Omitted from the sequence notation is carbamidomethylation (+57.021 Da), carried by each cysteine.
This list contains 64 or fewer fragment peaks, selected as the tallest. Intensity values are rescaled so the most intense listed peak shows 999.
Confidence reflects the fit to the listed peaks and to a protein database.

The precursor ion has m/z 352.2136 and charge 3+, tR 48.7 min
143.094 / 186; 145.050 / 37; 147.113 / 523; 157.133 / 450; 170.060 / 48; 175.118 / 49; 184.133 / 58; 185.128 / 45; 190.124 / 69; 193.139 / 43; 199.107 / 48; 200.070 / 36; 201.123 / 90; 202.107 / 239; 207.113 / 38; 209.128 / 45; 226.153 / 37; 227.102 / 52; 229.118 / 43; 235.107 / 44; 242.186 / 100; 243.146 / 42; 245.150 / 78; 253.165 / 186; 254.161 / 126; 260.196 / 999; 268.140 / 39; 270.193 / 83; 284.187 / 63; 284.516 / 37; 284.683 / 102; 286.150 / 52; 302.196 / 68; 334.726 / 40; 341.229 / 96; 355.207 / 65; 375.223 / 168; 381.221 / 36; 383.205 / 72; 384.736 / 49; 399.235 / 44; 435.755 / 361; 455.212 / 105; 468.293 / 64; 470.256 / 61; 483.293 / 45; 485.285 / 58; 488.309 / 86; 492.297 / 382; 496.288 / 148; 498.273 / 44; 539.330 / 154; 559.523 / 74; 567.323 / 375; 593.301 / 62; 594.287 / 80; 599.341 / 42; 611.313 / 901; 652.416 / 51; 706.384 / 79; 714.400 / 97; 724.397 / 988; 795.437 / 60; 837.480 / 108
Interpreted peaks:
147.11: y1
260.20: y2
375.22: y3
488.31: y4
714.40: y6
435.76: y7²⁺
492.30: y8²⁺
185.13: b2
341.23: b3
567.32: b5
795.44: b7
242.19: y2-H2O
599.34: y5-H2O
483.29: y8-H2O²⁺
157.13: a2
539.33: a5
199.11: internal-PQ[Deamidated]-CO
201.12: internal-ID-CO
227.10: internal-PQ[Deamidated]
229.12: internal-ID
254.16: internal-RP
270.19: internal-IR
383.21: internal-RPQ[Deamidated]
455.21: internal-PQ[Deamidated]ID
496.29: internal-IRPQ[Deamidated]
Top candidate: AIRPQ[Deamidated]IDLK
Certainty: 0.99
Theoretical neutral mass: 1053.6182 Da; Share of listed intensity explained: 52%; Species: Homo sapiens; Measured neutral mass: 1053.619 Da; Order not fixed by the main ion series: P4-Q5

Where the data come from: The sample material stems from Homo sapiens. Conditions of this sample: strain: NB4; material: cells; medium: RPMI-1640; method: label-free nanoLC-MS/MS, Q Exactive, Top10 HCD. Proteolytic enzyme: trypsin. The method of fragmentation was HCD.